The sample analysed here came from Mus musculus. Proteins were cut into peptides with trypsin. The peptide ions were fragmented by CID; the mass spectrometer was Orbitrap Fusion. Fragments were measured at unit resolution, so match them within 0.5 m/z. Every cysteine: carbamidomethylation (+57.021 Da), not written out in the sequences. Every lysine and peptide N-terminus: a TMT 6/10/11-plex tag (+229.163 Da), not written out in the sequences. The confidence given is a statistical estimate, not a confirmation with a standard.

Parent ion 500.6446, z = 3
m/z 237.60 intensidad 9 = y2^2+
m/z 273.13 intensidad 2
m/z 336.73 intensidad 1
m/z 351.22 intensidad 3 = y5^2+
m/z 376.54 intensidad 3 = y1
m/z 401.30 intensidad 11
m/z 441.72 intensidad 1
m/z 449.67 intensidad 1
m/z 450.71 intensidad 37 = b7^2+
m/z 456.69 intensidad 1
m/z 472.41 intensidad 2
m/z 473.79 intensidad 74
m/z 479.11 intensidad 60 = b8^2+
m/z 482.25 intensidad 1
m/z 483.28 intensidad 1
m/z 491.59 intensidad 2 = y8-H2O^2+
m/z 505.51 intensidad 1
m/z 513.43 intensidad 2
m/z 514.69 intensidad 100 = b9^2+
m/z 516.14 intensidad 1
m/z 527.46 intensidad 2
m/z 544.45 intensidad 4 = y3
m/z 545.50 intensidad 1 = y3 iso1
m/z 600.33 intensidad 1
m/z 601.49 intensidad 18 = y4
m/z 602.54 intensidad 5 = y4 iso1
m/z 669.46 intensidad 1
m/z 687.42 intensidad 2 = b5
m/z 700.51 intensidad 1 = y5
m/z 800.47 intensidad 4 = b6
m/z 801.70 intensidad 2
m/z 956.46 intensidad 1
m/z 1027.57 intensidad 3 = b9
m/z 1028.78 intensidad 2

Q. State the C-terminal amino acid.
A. Lysine, K.

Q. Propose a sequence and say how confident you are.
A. DGVSVLVGAPK, 99%

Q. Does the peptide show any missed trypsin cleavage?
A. Missed sites: 0.